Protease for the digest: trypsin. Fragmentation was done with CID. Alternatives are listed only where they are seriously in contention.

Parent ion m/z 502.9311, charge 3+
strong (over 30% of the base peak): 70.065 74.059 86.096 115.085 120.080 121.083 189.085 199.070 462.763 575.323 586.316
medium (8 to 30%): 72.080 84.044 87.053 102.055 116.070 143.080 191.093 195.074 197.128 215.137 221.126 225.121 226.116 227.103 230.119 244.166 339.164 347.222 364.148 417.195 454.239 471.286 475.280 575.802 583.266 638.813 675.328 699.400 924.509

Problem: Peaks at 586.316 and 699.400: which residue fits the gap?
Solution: They sit 113.084 apart, and that matches leucine or isoleucine (L/I) (residue mass 113.084).

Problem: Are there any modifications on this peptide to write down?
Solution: No.

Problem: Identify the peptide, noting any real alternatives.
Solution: EINPEPQLDINPK, confident, 99%

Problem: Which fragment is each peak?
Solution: 70.065 -> imm P | 74.059 -> y1++ | 84.044 -> imm E-H2O | 86.096 -> imm L/I | 102.055 -> a1 | 215.137 -> a2 | 225.121 -> b2-H2O | 226.116 -> int PQ | 227.103 -> int PE | 244.166 -> y2 | 339.164 -> b3-H2O | 454.239 -> y8-NH3++ | 462.763 -> y8++ | 471.286 -> y4 | 575.802 -> y10++ | 583.266 -> b5 | 586.316 -> y5 | 699.400 -> y6 | 924.509 -> y8

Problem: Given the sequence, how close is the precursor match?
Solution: Calculation gives m/z 502.9315, hence an error of -0.7 ppm.

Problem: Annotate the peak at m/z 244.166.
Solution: m/z 244.166 is y2: the last 2 residues (PK), charge 1+.

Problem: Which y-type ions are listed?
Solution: y1, y2, y4, y5, y6, y8 and y10.

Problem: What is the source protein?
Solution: Dimethylsulfoxide reductase (dmsA, I3R6N8), residues 712 to 724 (not unique: other genes encoding it, 1).